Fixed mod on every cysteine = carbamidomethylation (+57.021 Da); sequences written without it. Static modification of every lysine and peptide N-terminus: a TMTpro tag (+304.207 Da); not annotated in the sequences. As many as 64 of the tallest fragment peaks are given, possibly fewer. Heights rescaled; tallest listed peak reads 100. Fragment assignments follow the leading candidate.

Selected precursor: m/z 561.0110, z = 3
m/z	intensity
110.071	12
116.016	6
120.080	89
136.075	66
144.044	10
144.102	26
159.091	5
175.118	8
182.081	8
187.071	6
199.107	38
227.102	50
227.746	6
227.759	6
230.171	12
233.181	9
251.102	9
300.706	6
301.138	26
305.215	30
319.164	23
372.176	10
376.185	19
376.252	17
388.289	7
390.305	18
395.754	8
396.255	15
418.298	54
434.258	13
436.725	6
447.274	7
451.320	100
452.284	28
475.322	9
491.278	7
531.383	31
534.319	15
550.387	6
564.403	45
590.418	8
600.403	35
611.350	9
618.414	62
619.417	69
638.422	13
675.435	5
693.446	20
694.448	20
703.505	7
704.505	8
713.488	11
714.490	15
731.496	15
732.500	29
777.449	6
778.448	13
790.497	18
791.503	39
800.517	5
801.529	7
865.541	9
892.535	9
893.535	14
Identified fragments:
451.320	y1 +K
564.403	y2 +I
693.446	y3 +E
790.497	y4 +P
395.754	y4^2
418.298	b1 +I
531.383	b2 +L
618.414	b3 +S
731.496	b4 +L
675.435	y3-H2O
600.403	b3-H2O
713.488	b4-H2O
390.305	a1
590.418	a3
703.505	a4
305.215	whole tag
Best hit: ILSLCPEIK
Est. probability: 99%
Modifications: only the fixed ones | Error: -1.7 ppm | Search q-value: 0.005 | Protein match: Pyridoxal phosphate homeostasis protein (PLPBP, O94903) | Species: Homo sapiens | Measured neutral mass: 1680.011 Da | Order not fixed by the main ion series: none

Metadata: Taxonomy: Homo sapiens. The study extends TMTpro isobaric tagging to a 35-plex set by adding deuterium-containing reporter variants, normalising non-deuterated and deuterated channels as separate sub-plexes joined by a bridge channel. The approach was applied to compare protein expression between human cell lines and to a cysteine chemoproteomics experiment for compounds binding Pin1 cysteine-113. Conditions of this sample: material: cells. Digestion protease: trypsin. The spectra were recorded with HCD fragmentation.